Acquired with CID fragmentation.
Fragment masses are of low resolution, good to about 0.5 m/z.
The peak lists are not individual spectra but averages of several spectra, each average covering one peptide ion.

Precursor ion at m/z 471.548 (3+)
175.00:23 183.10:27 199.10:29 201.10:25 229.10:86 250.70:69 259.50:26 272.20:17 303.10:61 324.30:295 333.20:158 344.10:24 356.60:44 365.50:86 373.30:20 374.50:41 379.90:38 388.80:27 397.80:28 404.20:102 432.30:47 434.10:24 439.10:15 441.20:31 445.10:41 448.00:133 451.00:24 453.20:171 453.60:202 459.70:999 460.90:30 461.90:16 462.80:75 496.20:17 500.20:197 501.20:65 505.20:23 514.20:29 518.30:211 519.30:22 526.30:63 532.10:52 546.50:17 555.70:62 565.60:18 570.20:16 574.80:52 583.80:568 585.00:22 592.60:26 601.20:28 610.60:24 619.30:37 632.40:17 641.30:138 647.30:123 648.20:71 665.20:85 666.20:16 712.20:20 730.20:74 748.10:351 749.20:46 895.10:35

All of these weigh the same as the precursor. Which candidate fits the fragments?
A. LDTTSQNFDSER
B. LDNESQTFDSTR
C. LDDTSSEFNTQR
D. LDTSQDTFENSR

C: LDDTSSEFNTQR. Matched b and y fragment ions: 6 for A, 3 for B, 17 for C and 4 for D.

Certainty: confident, 99%
Fragment ions: 583.80 y10-H2O++ | 748.10 b7+ | 518.30 y4+ | 500.20 y4-H2O+ | 333.20 y5++ | 641.30 y11-H2O++ | 448.00 b8++ | 647.30 y5-H2O+ | 404.20 y3+ | 229.10 b2+ | 365.50 b7-H2O++ | 665.20 y5+ | 555.70 b10++ | 303.10 y2+ | 532.10 b5+ | 749.20 b7+ isotope | 445.10 b4+ | 619.30 b6+ | 441.20 y7++ | 514.20 b5-H2O+ | 397.80 y6++ | 201.10 a2+ | 344.10 b3+ | 175.00 y1+ | 519.30 y4+ isotope | 666.20 y5+ isotope